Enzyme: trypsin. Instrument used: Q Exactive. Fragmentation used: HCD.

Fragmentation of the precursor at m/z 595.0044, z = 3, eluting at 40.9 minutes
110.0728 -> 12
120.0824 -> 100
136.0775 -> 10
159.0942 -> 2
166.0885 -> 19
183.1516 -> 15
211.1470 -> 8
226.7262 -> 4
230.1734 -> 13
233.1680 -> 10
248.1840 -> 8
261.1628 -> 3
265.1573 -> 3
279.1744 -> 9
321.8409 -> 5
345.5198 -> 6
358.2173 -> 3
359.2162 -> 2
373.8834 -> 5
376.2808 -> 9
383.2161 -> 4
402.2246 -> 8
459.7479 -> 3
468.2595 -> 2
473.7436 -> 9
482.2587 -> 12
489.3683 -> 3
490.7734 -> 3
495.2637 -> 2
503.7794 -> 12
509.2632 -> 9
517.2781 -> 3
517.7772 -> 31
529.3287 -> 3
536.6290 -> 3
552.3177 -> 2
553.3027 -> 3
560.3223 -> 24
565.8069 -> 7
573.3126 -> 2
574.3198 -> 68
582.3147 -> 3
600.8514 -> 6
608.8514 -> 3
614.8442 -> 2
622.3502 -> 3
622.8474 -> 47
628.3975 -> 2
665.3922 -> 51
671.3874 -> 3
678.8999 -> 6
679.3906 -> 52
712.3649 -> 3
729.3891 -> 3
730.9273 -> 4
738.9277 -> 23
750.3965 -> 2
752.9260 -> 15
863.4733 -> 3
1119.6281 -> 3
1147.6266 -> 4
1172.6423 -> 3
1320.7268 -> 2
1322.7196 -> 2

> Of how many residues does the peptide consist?
The peptide has 15 residues.

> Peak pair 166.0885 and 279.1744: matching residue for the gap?
The spacing of 113.0859 matches leucine or isoleucine (L/I), whose residue mass is 113.0841.

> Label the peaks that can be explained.
166.0885 = y1, 279.1744 = y2, 402.2246 = b2, 729.3891 = b6, 482.2587 = b8^2+, 517.7772 = b9^2+, 1147.6266 = b10, 574.3198 = b10^2+, 622.8474 = b11^2+, 679.3906 = b12^2+, 752.9260 = b13^2+, 261.1628 = y2-H2O, 712.3649 = b6-NH3, 473.7436 = b8-NH3^2+, 509.2632 = b9-NH3^2+, 565.8069 = b10-NH3^2+, 1119.6281 = a10, 183.1516 = int(LP-CO), 211.1470 = int(LP), 358.2173 = int(PIF), 110.0728 = H immonium, 120.0824 = F immonium, 230.1734 = tag ion

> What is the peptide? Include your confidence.
[TMT6plex]-GDGGGRPHALPIFLF
Probability correct: 99%

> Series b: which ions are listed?
b2, b6, b8, b9, b10, b11, b12 and b13.